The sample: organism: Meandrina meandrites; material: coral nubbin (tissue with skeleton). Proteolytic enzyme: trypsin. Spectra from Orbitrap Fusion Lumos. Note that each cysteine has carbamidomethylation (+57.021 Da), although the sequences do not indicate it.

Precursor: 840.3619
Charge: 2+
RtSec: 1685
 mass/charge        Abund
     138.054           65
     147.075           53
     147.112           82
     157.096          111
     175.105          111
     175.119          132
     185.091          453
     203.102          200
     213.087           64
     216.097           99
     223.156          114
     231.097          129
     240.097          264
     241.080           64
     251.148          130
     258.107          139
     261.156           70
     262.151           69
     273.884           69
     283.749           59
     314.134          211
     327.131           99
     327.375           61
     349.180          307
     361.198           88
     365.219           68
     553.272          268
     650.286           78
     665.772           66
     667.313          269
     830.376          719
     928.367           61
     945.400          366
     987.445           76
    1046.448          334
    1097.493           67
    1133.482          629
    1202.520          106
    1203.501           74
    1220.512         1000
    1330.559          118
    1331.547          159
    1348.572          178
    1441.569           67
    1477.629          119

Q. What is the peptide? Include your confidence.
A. TTEQSSTN[Deamidated]YNGFSSR
Confidence in the match: near certain

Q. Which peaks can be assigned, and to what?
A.
| m/z | ion |
|---|---|
| 175.105 | a2 |
| 175.119 | y1 |
| 185.091 | b2-H2O |
| 203.102 | b2 |
| 213.087 | internal TE-H2O |
| 216.097 | internal QS |
| 231.097 | internal TE |
| 240.097 | internal EQ-H2O |
| 258.107 | internal EQ |
| 262.151 | y2 |
| 314.134 | b3-H2O |
| 349.180 | y3 |
| 553.272 | y5 |
| 650.286 | y6-NH3 |
| 667.313 | y6 |
| 830.376 | y7 |
| 928.367 | y8-NH3 |
| 945.400 | y8 |
| 1046.448 | y9 |
| 1133.482 | y10 |
| 1220.512 | y11 |
| 1330.559 | y12-H2O |
| 1348.572 | y12 |

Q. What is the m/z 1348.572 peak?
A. The annotation at m/z 1348.572 is y12, which stands for the last 12 residues (QSSTNYNGFSSR), charge 1+.

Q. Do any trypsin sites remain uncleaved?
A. Zero.

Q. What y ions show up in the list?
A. y1, y2, y3, y5, y6, y7, y8, y9, y10, y11 and y12.